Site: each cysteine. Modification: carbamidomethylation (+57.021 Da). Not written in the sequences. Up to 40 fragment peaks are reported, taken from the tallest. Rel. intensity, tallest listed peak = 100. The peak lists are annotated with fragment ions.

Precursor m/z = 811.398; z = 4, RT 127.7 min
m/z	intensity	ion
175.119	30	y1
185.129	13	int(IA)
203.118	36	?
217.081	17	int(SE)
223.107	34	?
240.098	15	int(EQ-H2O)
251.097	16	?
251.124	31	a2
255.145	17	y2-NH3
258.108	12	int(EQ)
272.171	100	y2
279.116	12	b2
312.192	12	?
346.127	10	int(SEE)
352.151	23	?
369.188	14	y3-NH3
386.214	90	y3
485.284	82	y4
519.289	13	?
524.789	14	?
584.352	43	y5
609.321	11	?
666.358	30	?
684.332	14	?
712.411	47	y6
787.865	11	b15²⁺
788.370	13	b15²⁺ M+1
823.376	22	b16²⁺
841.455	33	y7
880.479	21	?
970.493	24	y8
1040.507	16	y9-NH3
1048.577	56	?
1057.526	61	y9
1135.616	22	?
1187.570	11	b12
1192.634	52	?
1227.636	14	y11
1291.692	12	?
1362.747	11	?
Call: FMGPGAAYAHIAMQQAIADAGLSEEQVVNPR
P(correct): 90%
Modified residues: none | Calculated monoisotopic mass: 3241.5649 Da | Share of listed intensity explained: 66% | Backbone bonds with an ion: 14 of 30 | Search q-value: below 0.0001 | Protein: 3-oxoacyl-[acyl-carrier-protein] synthase 1 (fabB, Q5LKE1) | Location: 67-97 | Protein's organism: Ruegeria pomeroyi | Residues the ladder does not order: F1-M2, G3-A12, M13-Q15, I17-A20, G21-L22

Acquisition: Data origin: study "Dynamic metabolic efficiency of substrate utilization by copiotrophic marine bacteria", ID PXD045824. Species in the dataset: Alteromonas macleodii and Ruegeria pomeroyi DSS-3. Conditions of this sample: strain: DSS-3; material: cells; medium: acetate. Protease: trypsin. The experiment used Orbitrap Fusion as its mass spectrometer.